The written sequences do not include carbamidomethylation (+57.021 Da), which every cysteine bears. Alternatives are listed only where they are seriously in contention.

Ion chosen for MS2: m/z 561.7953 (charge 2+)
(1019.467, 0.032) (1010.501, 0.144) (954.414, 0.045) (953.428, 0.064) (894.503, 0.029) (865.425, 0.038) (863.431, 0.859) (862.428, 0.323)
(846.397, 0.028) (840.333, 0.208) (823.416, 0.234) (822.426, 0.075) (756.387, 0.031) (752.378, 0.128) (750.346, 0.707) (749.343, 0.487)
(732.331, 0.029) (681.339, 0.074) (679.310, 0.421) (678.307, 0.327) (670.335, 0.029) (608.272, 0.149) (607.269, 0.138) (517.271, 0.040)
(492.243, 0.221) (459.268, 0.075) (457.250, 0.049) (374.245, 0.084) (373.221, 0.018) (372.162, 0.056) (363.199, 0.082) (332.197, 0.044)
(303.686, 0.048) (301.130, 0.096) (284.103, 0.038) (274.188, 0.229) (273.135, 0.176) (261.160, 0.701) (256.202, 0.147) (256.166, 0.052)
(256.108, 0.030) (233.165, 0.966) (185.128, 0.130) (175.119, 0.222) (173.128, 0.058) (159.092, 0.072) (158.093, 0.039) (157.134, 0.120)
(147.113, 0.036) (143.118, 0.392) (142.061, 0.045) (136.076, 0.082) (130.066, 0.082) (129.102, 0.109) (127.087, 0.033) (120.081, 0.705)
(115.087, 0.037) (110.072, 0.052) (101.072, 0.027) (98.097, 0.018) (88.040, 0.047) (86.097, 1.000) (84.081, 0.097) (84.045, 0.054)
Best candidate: LFLAADETSR
Confidence: 99%
Next best: none close
Modified residues: none
Mass error: +3.9 ppm
Explained intensity: 51%
Backbone bonds with an ion: 7 of 9
Measured neutral mass: 1121.576 Da
Fragment assignments:
(1019.467, 0.032)[n/a] (1010.501, 0.144)[n/a] (954.414, 0.045)[n/a] (953.428, 0.064)[n/a] (894.503, 0.029)[n/a] (865.425, 0.038)[n/a] (863.431, 0.859)[n/a] (862.428, 0.323)[y8]
(846.397, 0.028)[n/a] (840.333, 0.208)[n/a] (823.416, 0.234)[n/a] (822.426, 0.075)[n/a] (756.387, 0.031)[n/a] (752.378, 0.128)[n/a] (750.346, 0.707)[n/a] (749.343, 0.487)[y7]
(732.331, 0.029)[n/a] (681.339, 0.074)[n/a] (679.310, 0.421)[n/a] (678.307, 0.327)[y6] (670.335, 0.029)[n/a] (608.272, 0.149)[n/a] (607.269, 0.138)[y5] (517.271, 0.040)[n/a]
(492.243, 0.221)[y4] (459.268, 0.075)[n/a] (457.250, 0.049)[n/a] (374.245, 0.084)[b3] (373.221, 0.018)[n/a] (372.162, 0.056)[n/a] (363.199, 0.082)[y3] (332.197, 0.044)[FLA internal]
(303.686, 0.048)[n/a] (301.130, 0.096)[n/a] (284.103, 0.038)[n/a] (274.188, 0.229)[n/a] (273.135, 0.176)[n/a] (261.160, 0.701)[b2] (256.202, 0.147)[n/a] (256.166, 0.052)[LAA internal]
(256.108, 0.030)[n/a] (233.165, 0.966)[a2] (185.128, 0.130)[LA internal] (175.119, 0.222)[y1] (173.128, 0.058)[n/a] (159.092, 0.072)[n/a] (158.093, 0.039)[y1-NH3] (157.134, 0.120)[LA-CO internal]
(147.113, 0.036)[n/a] (143.118, 0.392)[n/a] (142.061, 0.045)[n/a] (136.076, 0.082)[n/a] (130.066, 0.082)[n/a] (129.102, 0.109)[n/a] (127.087, 0.033)[n/a] (120.081, 0.705)[F immonium]
(115.087, 0.037)[n/a] (110.072, 0.052)[n/a] (101.072, 0.027)[n/a] (98.097, 0.018)[n/a] (88.040, 0.047)[D immonium] (86.097, 1.000)[L/I immonium] (84.081, 0.097)[n/a] (84.045, 0.054)[E-H2O immonium]

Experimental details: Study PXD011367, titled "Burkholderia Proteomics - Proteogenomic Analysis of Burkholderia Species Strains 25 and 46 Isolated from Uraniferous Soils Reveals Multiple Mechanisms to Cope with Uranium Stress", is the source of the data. The analysed material came from Burkholderia sp. H5.7(2011). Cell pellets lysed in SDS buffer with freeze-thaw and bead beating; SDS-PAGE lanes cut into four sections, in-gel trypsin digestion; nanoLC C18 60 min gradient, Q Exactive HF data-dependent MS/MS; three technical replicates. Experimental condition: strain: SRS-46; genome: SAMN08567954; material: cells; treatment: untreated (no uranium); dose: 0 µM uranium; time: 1 day; medium: 4 M medium with 0.04% yeast extract. Cleaved with trypsin.